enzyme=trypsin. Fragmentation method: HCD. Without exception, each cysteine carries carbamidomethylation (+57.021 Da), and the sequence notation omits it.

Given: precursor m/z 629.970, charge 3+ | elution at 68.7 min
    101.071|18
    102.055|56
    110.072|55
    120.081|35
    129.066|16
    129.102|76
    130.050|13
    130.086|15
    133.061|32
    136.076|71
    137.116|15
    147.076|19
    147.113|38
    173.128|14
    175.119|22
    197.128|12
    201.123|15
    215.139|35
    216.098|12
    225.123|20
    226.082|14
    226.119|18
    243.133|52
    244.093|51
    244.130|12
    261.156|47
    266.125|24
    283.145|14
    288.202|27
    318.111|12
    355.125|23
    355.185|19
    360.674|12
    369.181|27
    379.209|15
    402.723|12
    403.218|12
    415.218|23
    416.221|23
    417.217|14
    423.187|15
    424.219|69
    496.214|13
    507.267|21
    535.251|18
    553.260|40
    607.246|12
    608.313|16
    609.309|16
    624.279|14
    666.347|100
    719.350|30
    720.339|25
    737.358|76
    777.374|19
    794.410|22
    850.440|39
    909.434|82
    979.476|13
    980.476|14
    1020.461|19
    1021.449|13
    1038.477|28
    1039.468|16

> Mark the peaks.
[(147.11, "y1"), (261.16, "y2"), (424.22, "y3"), (553.26, "y4"), (666.35, "y5"), (794.41, "y6"), (909.43, "y7"), (1038.48, "y8"), (379.21, "b3"), (507.27, "b4"), (608.31, "b5"), (737.36, "b6"), (369.18, "b6^2"), (850.44, "b7"), (979.48, "b8"), (129.10, "y1-H2O"), (130.09, "y1-NH3"), (244.13, "y2-NH3"), (535.25, "y4-H2O"), (777.37, "y6-NH3"), (1020.46, "y8-H2O"), (1021.45, "y8-NH3"), (225.12, "b2-NH3"), (719.35, "b6-H2O"), (720.34, "b6-NH3"), (360.67, "b6-NH3^2"), (417.22, "b7-NH3^2"), (215.14, "int EL-CO"), (216.10, "int N[Deamidated]Q-CO"), (243.13, "int EL"), (244.09, "int N[Deamidated]Q"), (266.13, "int QH"), (496.21, "int HQTE"), (101.07, "imm(Q)"), (102.06, "imm(E)"), (110.07, "imm(H)"), (136.08, "imm(Y)"), (980.48, "b8 iso1")]

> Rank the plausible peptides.
LQHQTELEN[Deamidated]QLEYNK, probability 85%; else LQHQTELENQ[Deamidated]LEYNK, probability 10%

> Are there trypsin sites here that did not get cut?
Zero.

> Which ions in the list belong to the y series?
y1, y2, y3, y4, y5, y6, y7 and y8.